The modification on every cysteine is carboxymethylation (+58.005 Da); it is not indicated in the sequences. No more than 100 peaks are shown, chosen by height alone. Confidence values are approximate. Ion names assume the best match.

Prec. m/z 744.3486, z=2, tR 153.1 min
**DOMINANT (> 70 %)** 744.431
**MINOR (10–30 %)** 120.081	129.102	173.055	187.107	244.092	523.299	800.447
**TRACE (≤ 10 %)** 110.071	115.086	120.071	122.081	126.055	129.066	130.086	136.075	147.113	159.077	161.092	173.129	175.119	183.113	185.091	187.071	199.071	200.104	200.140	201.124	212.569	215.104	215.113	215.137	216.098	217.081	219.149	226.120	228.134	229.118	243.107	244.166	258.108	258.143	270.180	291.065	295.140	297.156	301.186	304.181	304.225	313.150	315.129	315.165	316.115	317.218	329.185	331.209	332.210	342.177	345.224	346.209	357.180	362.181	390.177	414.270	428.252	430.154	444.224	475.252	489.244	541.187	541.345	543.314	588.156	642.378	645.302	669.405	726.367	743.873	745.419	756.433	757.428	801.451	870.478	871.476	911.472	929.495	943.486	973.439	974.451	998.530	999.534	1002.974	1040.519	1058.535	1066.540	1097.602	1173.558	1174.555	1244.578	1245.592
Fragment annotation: 147.11 is y1 +K, 244.17 is y2 +P, 301.19 is y3 +G, 414.27 is y4 +L, 543.31 is y5 +E, 642.38 is y6 +V, 800.45 is y8 +GT, 929.50 is y9 +E, 1058.54 is y10 +E, 1173.56 is y11 +D, 173.06 is b2 +DG, 244.09 is b3 +A, 315.13 is b4 +A, 430.15 is b5 +D, 129.10 is y1-H2O, 130.09 is y1-NH3, 911.47 is y9-H2O, 1040.52 is y10-H2O, 541.19 is b6-H2O, 216.10 is a3, 200.10 is int. GAA, 258.11 is int. AAD, 258.14 is int. GTV, 316.12 is int. ADE, 801.45 is y8 isotope, 1174.56 is y11 isotope
Proposed sequence: DGAADEEGTVELGPK (0.99)
PTMs: none | Calculated mass: 1486.6787 Da | Bond coverage: 12 of 14 | Protein match: PTPRF interacting protein alpha 4 (PPFIA4, F7FQE1) | Precursor neutral mass: 1486.683 Da | Order not fixed by the main ion series: D1-G2, G8-T9

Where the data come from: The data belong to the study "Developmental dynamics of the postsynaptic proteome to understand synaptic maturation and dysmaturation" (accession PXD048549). The study covers Callithrix jacchus and Mus musculus. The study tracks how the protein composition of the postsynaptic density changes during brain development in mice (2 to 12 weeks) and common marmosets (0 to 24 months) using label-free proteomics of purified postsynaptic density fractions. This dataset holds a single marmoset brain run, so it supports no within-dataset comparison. The sample: health: normal; time: adult; extract: postsynaptic density fraction. Cleavage enzyme: trypsin. For these measurements the instrument was Q Exactive HF-X and fragmentation was done by HCD.